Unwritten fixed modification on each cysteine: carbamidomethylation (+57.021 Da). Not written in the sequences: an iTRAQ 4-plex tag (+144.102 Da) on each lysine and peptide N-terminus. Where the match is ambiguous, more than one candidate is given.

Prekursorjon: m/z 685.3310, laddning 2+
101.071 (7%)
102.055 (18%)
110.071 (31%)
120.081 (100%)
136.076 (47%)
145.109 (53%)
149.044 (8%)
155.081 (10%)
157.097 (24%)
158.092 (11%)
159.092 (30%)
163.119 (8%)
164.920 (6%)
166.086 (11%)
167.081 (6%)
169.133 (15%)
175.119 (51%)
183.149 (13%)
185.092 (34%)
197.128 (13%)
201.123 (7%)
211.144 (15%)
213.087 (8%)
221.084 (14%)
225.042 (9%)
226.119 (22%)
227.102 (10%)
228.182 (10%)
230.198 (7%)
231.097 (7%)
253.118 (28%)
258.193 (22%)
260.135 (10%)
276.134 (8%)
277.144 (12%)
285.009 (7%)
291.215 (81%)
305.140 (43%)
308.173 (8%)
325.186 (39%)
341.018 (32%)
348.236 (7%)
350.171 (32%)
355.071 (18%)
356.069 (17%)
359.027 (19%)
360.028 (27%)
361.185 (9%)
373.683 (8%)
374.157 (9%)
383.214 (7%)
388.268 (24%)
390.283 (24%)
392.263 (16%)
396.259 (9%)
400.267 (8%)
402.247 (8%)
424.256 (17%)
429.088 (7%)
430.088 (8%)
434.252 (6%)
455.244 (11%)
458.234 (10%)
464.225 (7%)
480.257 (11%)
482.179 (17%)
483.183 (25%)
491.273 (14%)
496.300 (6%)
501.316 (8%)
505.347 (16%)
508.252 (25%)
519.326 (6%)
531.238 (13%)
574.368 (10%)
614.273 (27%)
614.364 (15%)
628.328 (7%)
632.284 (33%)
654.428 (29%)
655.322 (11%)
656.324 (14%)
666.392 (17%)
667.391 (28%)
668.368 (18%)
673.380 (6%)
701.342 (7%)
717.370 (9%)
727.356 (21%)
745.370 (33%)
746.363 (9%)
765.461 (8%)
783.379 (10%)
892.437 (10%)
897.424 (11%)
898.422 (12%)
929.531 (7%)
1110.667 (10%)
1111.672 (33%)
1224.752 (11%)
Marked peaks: y1 (166.086), y2 (253.118), y3 (350.171), b1 (305.140), b3 (531.238), b4 (632.284), b5 (745.370), b6 (892.437), b4-H2O (614.273), b5-H2O (727.356), a1 (277.144), a5 (717.370), imm(Q) (101.071), imm(E) (102.055), imm(F) (120.081), tag ion (145.109)
Peptide call: CPETLFQPSF 0.99
Modifications: only the fixed ones | Error: -2.3 ppm

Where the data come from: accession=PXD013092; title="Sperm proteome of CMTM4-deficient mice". The sample material stems from Mus musculus. Sample conditions: material: sperm; itraq mix: Cmtm4 knockout and wild type. The proteins had been digested by trypsin. Measured on Q Exactive.